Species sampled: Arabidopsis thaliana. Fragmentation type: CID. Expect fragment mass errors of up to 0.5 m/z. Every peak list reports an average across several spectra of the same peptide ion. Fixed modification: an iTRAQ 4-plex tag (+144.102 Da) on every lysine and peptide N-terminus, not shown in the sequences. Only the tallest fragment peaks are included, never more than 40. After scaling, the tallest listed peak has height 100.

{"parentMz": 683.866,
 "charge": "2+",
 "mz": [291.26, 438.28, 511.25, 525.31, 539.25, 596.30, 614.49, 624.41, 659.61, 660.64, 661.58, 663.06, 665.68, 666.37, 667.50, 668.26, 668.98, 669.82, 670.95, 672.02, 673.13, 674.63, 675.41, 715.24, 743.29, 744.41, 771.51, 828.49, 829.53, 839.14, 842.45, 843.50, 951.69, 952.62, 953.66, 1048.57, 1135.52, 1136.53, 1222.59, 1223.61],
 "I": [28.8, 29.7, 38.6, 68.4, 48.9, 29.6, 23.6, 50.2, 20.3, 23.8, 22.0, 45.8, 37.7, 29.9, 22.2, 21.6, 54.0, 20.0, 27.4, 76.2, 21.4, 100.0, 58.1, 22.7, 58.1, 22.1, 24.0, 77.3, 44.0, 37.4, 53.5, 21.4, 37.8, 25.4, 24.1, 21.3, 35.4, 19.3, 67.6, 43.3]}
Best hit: SSGYGFVSFK (almost certain, 99%)
Mods: only the fixed ones
Chemical formula: C59[13C]6H95N13[15N]2O17
Theoretical neutral mass: 1365.7172 Da
Residues the ladder does not order: G3-Y4
Peak assignments: y1 (291.26); y2 (438.28); a4 (511.25); y3 (525.31); b4 (539.25); b5 (596.30); y4 (624.41); p-18(2+) (674.63); b6 (743.29); b6 13C (744.41); y5 (771.51); y6 (828.49); y6 13C (829.53); b7 (842.45); b7 13C (843.50); y8 (1048.57); y9 (1135.52); y9 13C (1136.53)